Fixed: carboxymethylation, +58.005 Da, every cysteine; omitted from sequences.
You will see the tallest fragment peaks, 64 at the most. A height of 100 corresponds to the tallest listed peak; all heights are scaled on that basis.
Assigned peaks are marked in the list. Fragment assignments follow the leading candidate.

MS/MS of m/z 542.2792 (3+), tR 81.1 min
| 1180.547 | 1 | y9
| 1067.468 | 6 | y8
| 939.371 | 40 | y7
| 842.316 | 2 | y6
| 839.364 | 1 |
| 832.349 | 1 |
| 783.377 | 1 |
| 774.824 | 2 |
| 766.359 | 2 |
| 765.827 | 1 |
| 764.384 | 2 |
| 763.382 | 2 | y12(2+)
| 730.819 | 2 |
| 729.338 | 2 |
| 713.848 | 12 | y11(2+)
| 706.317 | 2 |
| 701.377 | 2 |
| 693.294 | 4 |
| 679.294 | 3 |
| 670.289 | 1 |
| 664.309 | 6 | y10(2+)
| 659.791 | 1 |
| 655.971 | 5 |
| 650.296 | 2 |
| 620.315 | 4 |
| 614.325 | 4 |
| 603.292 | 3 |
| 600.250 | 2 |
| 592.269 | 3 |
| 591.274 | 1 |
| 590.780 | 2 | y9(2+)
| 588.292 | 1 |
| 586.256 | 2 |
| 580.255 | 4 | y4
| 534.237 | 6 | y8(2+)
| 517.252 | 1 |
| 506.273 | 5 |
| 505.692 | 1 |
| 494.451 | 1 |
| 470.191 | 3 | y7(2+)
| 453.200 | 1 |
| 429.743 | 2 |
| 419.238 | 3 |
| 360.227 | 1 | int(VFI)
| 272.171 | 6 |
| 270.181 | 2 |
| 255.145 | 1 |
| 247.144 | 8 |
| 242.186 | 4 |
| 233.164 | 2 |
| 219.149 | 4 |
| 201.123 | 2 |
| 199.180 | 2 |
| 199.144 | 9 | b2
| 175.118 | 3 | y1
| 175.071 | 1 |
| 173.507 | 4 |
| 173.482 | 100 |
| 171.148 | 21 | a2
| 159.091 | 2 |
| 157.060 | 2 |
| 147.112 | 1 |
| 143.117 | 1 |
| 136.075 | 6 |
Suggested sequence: VVVFIKPTCPFCR, near certain
Theoretical neutral mass: 1623.8153 Da
Precursor error: +0.3 ppm
Matched intensity: 35%

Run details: organism=Sus scrofa. Enzymatic digestion was performed using trypsin. Instrument for these spectra: Orbitrap Fusion.